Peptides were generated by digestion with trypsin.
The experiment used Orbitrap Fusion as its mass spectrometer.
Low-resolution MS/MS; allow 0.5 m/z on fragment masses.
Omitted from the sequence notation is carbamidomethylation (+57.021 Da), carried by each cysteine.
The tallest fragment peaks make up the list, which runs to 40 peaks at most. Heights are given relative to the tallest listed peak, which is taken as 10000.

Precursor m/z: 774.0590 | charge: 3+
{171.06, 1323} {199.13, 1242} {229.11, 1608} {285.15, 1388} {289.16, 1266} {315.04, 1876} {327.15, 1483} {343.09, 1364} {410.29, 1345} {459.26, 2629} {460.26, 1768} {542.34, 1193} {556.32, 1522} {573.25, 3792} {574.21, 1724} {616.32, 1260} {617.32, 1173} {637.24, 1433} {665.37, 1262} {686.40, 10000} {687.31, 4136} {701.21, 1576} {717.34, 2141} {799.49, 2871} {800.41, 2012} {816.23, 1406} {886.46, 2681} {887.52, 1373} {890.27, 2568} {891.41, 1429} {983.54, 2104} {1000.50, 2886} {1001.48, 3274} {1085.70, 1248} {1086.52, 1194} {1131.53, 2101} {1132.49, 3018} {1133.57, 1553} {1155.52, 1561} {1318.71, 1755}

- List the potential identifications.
  LDNPDYTALSVMNSILNGLGGR
Chance of being right: 0.99

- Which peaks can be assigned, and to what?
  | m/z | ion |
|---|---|
| 686.40 | y(7) |
| 687.31 | y(7) iso1 |
| 573.25 | y(6) |
| 1000.50 | y(10) |
| 799.49 | y(8) |
| 886.46 | y(9) |
| 459.26 | y(5) |
| 890.27 | b(8) |
| 983.54 | y(10)-NH3 |
| 1131.53 | y(11) |
| 315.04 | a(3) |
| 574.21 | y(6) iso1 |
| 229.11 | b(2) |
| 701.21 | b(6)-NH3 |
| 556.32 | y(6)-NH3 |
| 891.41 | b(8) iso1 |
| 887.52 | y(9) iso1 |
| 343.09 | b(3) |
| 410.29 | b(7) 2+ |
| 289.16 | y(3) |
| 616.32 | y(12) 2+ |

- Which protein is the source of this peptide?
  Peptidase M16-like (Tery_2774, Q110W7), residues 308 to 329.